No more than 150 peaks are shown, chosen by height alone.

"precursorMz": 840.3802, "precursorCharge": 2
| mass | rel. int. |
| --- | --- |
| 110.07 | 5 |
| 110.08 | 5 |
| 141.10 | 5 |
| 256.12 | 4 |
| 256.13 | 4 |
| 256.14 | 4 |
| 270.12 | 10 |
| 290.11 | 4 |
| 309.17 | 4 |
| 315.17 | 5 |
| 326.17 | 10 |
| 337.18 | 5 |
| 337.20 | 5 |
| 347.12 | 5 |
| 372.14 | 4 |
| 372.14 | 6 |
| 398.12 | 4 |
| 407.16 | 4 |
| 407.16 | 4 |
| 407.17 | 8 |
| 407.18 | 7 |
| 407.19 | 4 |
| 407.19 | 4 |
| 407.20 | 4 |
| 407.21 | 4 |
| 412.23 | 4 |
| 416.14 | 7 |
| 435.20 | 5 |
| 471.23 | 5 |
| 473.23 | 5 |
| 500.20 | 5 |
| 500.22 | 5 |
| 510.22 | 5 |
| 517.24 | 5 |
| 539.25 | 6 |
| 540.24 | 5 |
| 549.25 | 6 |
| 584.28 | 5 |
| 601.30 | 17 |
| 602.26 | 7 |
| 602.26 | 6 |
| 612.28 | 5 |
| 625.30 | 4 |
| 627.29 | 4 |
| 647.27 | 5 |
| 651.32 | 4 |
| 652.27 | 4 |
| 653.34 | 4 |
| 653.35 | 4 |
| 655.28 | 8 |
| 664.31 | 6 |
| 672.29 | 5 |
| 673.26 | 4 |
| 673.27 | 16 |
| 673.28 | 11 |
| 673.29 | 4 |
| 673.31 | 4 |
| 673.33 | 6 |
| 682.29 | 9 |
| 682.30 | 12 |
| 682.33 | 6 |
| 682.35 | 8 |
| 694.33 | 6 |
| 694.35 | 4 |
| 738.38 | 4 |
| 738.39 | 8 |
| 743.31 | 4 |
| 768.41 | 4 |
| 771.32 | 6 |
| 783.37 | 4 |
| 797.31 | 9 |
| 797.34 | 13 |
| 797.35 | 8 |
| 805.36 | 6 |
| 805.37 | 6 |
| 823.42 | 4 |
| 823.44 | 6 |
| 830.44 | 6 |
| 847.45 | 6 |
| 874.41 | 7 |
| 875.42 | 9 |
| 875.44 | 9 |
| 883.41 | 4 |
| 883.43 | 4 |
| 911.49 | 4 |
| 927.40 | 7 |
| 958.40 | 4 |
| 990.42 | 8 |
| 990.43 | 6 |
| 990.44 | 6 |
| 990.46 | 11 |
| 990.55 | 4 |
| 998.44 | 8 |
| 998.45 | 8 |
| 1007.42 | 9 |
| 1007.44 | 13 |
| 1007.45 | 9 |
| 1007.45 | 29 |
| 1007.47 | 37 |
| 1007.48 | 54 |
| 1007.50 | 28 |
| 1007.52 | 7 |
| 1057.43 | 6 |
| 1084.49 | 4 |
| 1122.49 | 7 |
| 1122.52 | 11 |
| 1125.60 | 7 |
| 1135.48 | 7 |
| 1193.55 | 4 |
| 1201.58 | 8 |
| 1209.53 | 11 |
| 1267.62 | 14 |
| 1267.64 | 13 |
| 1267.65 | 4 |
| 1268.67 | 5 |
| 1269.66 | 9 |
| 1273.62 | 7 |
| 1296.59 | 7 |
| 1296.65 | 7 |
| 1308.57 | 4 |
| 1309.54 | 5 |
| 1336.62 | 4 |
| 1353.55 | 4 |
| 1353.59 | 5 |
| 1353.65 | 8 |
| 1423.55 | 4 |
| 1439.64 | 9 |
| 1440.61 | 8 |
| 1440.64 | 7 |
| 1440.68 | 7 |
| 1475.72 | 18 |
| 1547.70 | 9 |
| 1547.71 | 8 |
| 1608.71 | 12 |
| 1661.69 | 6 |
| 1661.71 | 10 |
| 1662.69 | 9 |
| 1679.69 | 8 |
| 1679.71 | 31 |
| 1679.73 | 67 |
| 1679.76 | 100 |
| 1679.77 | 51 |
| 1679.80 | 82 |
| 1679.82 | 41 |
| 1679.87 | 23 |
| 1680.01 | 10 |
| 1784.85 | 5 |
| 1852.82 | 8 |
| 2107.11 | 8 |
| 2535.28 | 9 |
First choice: APASGSSDPLDFQHHN 99%
PTMs: none
Molecular formula: C71H102N22O26
Mass error: +7.3 ppm
Bond coverage: 12 of 15
Protein match: Probable carboxypeptidase X1 (CPXM1, Q96SM3)
Fragment ions: prec 1679.76, y8 1007.47, b8 673.27, y6 797.34, y15 1608.71, y5 682.30, y10 1209.53, y2 270.12, b15 1547.70, y13 1440.61, b11 998.45, b8-H2O 655.28, y3 407.18, y11 1296.59, y9 1122.49, y8-NH3 990.44, H immonium 110.07, y12 1353.59, b7-H2O 540.24, b6 471.23, b10 883.41

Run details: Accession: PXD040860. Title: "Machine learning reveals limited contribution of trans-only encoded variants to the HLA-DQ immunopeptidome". The biological material was derived from Homo sapiens. Sample details: run type: fraction series; strain: IHW09063; material: HLA-homozygous B lymphoblastoid cells; medium: RPMI with 15% fetal bovine serum and sodium pyruvate; extract: HLA-DQ-bound peptides (SPVL3 antibody affinity eluate); fraction: RP-HPLC fraction 18. No protease digestion was performed before the peptides were measured. For these measurements the instrument was TripleTOF 5600.